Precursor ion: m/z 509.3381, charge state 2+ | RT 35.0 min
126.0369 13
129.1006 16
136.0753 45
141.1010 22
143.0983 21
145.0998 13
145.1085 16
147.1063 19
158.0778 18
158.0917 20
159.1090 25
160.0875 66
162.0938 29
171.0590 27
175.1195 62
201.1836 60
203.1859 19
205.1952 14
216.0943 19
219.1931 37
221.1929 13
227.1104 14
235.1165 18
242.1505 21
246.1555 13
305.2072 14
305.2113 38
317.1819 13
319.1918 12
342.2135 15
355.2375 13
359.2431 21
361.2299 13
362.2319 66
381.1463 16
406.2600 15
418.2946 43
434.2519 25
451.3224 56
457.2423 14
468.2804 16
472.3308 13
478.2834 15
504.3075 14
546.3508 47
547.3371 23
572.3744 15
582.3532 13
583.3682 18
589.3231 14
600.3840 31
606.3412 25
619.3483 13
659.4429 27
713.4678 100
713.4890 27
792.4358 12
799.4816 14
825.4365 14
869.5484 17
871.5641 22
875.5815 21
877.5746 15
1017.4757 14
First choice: [iTRAQ8plex]-LGALLAR - moderate, 75% / [iTRAQ8plex]-LGALAIR - very low, 20%
Different peptides fit this precursor.
Measured neutral mass: 1016.662 Da
Assignments under the best match:
y1-NH3 158.0917
y1 175.1195
y2 246.1555
tag ion 305.2113
y3-NH3 342.2135
y3 359.2431
b1 418.2946
y4 472.3308
b3 546.3508
y6 600.3840
b4 659.4429

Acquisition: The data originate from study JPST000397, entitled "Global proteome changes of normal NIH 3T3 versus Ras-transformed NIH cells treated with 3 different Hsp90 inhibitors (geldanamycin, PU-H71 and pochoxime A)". The sample analysed here came from Mus musculus. Sample details: material: cultured fibroblast cells; time: 24 h treatment; medium: DMEM with 10% fetal bovine serum; mixed in run: normal NIH-3T3 and Ras-transformed NIH-3T3 cells treated with vehicle (DMSO), geldanamycin, PU-H71 or pochoxime A. Digestion protease: trypsin. Measured on TripleTOF 5600.